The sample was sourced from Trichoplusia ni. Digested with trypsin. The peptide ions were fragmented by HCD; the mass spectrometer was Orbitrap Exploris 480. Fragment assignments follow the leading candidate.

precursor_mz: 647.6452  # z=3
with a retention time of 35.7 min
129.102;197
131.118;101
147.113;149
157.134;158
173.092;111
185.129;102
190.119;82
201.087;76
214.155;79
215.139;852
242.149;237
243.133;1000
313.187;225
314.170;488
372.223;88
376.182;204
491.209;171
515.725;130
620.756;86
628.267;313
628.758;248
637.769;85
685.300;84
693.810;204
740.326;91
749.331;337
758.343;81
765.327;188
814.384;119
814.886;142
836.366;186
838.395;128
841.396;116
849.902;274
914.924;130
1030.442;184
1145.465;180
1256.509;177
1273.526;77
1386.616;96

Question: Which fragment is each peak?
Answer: y1 +K (147.113), y3 +ND (376.182), y4 +D (491.209), y5 +H (628.267), y6 +H (765.327), y7 +A (836.366), y9 +GH (1030.442), y9(2+) (515.725), y10 +N[+0.9840] (1145.465), y11 +Q (1273.526), y12 +I (1386.616), y12(2+) (693.810), y14(2+) +LQ (814.384), y15(2+) +A (849.902), b2 +LE (243.133), b3 +A (314.170), y1-H2O (129.102), y11-NH3 (1256.509), y11-NH3(2+) (628.758), y12-NH3(2+) (685.300), y13-NH3(2+) (749.331), a2 (215.139), AL-CO internal (157.134), EA-CO internal (173.092), AL internal (185.129), EA internal (201.087), LQ-CO internal (214.155), LQ internal (242.149), ALQ internal (313.187), y14(2+) M+1 (814.886)

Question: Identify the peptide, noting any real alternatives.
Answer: LEALQIQN[+0.9840]GHAHHDNDK
ID confidence: 99%